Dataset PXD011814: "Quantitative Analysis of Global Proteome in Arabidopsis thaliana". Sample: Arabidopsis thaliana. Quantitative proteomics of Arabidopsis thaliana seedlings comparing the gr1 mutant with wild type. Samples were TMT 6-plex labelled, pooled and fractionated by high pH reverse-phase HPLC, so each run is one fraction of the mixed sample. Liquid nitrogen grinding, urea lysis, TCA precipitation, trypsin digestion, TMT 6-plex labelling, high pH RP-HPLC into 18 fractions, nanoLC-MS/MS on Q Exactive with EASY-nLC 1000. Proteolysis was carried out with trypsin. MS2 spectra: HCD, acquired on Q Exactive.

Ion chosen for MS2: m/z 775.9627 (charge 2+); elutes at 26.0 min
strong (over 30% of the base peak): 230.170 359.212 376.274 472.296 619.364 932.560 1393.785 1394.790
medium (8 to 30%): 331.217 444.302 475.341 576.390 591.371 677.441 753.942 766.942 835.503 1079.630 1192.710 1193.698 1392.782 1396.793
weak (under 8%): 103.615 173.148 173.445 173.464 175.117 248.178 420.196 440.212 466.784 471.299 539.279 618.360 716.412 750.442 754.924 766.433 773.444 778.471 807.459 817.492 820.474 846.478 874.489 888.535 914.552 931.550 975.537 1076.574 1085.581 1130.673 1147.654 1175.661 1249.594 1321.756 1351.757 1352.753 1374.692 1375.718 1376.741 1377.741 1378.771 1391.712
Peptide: (tmt)-ELFPGTTTVK(tmt)
Probability: 99%
Modifications: a TMT 6/10/11-plex tag on the N-terminus and a TMT 6/10/11-plex tag on K10 | Elemental formula: C66[13C]8H121N13[15N]2O20 | Share of listed intensity explained: 66% | Bonds covered: 9 of 9 | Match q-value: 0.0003 | Residues the ladder does not order: none
Peak assignments: 932.560 is y7; 619.364 is b3; 472.296 is b2; 359.212 is b1; 230.170 is tag ion; 376.274 is y1; 1079.630 is y8; 591.371 is a3; 576.390 is y3; 1192.710 is y9; 444.302 is a2; 475.341 is y2; 331.217 is a1; 835.503 is y6; 677.441 is y4; 1175.661 is b9; 1076.574 is b8; 773.444 is b5; 914.552 is y7-H2O; 874.489 is b6; 975.537 is b7; 716.412 is b4; 466.784 is y7 2+; 1147.654 is a9; 817.492 is y6-H2O